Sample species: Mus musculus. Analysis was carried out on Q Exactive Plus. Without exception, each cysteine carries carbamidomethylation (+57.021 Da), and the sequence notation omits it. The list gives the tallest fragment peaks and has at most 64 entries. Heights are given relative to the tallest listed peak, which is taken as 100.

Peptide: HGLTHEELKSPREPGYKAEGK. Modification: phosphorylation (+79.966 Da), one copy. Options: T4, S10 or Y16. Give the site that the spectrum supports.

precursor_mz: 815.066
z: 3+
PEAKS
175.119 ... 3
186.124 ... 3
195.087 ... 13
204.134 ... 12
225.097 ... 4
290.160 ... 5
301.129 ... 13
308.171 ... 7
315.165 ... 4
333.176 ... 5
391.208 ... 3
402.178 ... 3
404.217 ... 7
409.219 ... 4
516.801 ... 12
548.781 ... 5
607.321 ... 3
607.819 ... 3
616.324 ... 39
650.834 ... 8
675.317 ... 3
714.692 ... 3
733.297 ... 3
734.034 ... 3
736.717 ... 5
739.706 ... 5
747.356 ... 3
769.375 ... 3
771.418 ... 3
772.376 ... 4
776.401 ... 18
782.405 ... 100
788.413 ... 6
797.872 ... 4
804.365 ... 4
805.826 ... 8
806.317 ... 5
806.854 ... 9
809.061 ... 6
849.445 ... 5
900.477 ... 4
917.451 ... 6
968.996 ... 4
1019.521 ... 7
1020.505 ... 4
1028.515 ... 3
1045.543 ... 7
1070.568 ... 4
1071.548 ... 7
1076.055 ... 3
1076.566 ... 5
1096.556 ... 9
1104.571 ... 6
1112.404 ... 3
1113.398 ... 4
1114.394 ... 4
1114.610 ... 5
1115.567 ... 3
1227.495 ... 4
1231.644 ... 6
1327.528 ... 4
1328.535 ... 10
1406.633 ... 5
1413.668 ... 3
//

It is S10, and not T4, that fits b7 at 804.365, b8 at 917.451 and b9 at 1045.543. With the modification on S10 there is a fit to y11^2 at 616.324, y8 at 849.445 and y11 at 1231.644; with it on Y16 there is not. The residue carrying it is S10: HGLTHEELKS(+79.97)PREPGYKAEGK.

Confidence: 99%
Fragment matches:
- 204.134: y2
- 333.176: y3
- 404.217: y4
- 849.445: y8
- 1231.644: y11
- 616.324: y11^2
- 769.375: y20^3
- 195.087: b2
- 308.171: b3
- 409.219: b4
- 675.317: b6
- 804.365: b7
- 917.451: b8
- 1045.543: b9
- 797.872: b13^2
- 186.124: y2-H2O
- 315.165: y3-H2O
- 607.321: y11-H2O^2
- 650.834: y12-H3PO4^2
- 771.418: y14-H3PO4^2
- 968.996: y17-H3PO4^2
- 1019.521: y18-H3PO4^2
- 1076.055: y19-H3PO4^2
- 1104.571: y20-H3PO4^2
- 290.160: b3-H2O
- 391.208: b4-H2O
- 1028.515: b9-NH3
- 1071.548: b19-H3PO4^2
- 782.405: parent-H3PO4^3
- 809.061: parent-H2O^3
- 607.819: y11-H2O^2+i
- 1076.566: y19-H3PO4^2+i